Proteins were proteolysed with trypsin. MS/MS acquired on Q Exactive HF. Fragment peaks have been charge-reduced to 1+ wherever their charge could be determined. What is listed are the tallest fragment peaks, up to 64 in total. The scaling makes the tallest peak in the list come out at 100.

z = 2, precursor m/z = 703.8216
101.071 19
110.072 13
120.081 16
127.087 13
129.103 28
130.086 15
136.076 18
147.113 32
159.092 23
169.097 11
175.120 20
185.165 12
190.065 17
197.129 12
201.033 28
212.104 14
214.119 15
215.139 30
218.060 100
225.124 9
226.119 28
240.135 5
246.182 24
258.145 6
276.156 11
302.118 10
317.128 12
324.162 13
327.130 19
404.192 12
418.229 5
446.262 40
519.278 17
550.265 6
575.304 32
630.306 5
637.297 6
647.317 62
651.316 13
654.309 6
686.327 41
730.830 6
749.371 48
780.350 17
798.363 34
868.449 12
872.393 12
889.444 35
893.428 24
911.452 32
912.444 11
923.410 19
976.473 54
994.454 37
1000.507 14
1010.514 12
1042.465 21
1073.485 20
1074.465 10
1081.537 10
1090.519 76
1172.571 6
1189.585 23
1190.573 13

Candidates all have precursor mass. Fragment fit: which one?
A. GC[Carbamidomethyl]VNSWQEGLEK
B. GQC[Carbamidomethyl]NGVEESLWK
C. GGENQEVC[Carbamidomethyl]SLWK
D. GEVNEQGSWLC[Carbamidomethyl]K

A: GC[Carbamidomethyl]VNSWQEGLEK.

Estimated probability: 99%
Labelled peaks: 147.113 -> y1 | 276.156 -> y2 | 446.262 -> y4 | 575.304 -> y5 | 889.444 -> y7 | 976.473 -> y8 | 1090.519 -> y9 | 1189.585 -> y10 | 218.060 -> b2 | 317.128 -> b3 | 129.103 -> y1-H2O | 130.086 -> y1-NH3 | 258.145 -> y2-H2O | 1073.485 -> y9-NH3 | 190.065 -> a2 | 101.071 -> imm(Q) | 159.092 -> imm(W)